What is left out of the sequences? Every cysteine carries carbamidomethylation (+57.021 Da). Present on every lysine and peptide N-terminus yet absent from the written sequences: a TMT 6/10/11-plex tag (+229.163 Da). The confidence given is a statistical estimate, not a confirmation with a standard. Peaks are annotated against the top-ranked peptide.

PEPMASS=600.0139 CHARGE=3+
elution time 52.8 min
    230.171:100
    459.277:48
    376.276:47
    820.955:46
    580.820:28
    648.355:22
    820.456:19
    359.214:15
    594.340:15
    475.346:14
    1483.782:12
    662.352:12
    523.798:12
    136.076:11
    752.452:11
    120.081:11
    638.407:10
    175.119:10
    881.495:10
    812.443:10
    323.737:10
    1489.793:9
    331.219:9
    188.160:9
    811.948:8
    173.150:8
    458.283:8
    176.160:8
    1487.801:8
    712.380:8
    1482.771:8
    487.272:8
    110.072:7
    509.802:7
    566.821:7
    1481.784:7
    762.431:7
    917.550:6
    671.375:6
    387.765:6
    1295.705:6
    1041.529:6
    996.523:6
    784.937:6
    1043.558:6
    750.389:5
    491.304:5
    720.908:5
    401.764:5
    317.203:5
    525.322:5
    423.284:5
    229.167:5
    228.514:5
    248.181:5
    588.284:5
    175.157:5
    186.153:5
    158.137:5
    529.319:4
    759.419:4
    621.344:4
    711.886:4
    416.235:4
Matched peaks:
ion	m/z
imm. Y	136.076
cleaved tag	230.171
b1	317.203
y1	376.276
b3(2+)	401.764
b4(2+)	459.277
y2	475.346
b5(2+)	523.798
b6(2+)	580.820
precursor-NH3(3+)	594.340
y3	638.407
b7(2+)	662.352
b8(2+)	711.886
y4	752.452
y5	881.495
b4	917.550
y6	996.523
Matches: {"SKQDENYVK": "secure"}
PTMs: only the fixed ones | Monoisotopic mass: 1797.0241 Da | Intensity explained: 47% | Taxon: Saccharomyces cerevisiae | Order not shown by the fragments: K2-Q3

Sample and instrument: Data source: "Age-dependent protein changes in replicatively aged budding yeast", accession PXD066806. Source organism: Saccharomyces cerevisiae. Enzyme: trypsin. Tandem mass spectra were obtained on Q Exactive.